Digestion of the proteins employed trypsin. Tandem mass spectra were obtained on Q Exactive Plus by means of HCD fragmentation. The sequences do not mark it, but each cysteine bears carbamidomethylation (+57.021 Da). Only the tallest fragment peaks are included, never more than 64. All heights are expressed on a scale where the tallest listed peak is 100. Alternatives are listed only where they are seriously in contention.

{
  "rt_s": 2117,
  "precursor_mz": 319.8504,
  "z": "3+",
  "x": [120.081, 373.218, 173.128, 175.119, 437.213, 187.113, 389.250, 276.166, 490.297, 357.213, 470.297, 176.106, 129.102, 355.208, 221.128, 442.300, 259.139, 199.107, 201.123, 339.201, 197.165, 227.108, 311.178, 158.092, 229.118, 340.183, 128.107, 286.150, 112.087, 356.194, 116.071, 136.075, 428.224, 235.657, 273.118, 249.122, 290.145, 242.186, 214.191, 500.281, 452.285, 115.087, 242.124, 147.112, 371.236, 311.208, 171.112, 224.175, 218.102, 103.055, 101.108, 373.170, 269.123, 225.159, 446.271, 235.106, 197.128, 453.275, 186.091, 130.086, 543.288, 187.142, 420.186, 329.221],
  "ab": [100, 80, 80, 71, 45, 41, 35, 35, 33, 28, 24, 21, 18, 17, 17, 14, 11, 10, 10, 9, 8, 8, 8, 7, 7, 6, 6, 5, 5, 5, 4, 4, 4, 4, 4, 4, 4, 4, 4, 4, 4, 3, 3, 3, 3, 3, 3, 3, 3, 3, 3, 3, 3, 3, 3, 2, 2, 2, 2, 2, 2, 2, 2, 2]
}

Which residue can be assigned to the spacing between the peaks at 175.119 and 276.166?
It works out to 101.047, which fits threonine (T) (residue mass 101.048).

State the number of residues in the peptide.
The peptide has 8 residues.

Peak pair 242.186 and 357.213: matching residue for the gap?
Here the gap is 115.027, a match for aspartate (D) with its residue mass of 115.027.

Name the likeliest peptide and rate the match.
#1 KLDLDPTR, secure

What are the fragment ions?
101.108 a1
112.087 immonium R-17
158.092 y1-17
171.112 internal PT-28
175.119 y1
187.113 y3^2+
199.107 internal PT
201.123 internal LD-28
214.191 a2
224.175 b2-18
225.159 b2-17
229.118 internal LD
242.186 b2
259.139 y2-17
276.166 y2
329.221 a3
339.201 b3-18
340.183 b3-17
355.208 y3-18
356.194 y3-17
357.213 b3
373.218 y3
442.300 a4
452.285 b4-18
453.275 b4-17
470.297 b4

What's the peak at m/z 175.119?
The peak at m/z 175.119 comes from y1, that is, the last residue (R), charge 1+.

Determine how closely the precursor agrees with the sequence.
Calc. m/z 319.8503, error +0.3 ppm.